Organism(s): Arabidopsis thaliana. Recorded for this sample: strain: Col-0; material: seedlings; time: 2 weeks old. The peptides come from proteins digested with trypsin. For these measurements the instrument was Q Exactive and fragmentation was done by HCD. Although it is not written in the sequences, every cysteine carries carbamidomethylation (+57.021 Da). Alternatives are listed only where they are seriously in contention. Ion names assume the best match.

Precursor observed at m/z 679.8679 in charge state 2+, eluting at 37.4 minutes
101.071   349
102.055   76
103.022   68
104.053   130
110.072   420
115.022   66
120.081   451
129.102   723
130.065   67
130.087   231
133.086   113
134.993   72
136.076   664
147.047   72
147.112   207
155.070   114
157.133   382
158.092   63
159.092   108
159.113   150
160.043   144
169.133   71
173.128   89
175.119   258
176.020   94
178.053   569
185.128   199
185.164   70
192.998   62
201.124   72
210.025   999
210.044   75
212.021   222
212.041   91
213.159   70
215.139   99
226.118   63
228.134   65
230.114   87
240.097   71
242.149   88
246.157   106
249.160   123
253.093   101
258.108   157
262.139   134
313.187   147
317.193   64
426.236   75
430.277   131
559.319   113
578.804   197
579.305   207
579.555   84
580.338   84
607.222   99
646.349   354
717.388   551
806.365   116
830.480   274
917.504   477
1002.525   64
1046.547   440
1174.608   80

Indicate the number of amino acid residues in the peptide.
13 amino acid residues.

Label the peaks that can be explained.
- 175.119: y1 +R
- 246.157: y2 +A
- 317.193: y3 +A
- 430.277: y4 +L
- 559.319: y5 +E
- 646.349: y6 +S
- 717.388: y7 +A
- 830.480: y8 +L
- 917.504: y9 +S
- 1046.547: y10 +E
- 1174.608: y11 +Q
- 185.128: b2 +AL
- 313.187: b3 +Q
- 158.092: y1-NH3
- 578.804: y11-H2O++
- 157.133: a2
- 101.071: imm. Q
- 102.055: imm. E
- 579.305: y11-H2O++ isotope

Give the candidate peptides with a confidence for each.
- ALQESLASELAAR (almost certain)

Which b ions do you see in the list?
b2 and b3.

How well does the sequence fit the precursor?
The calculated m/z is 679.8673, so the error is +0.8 ppm.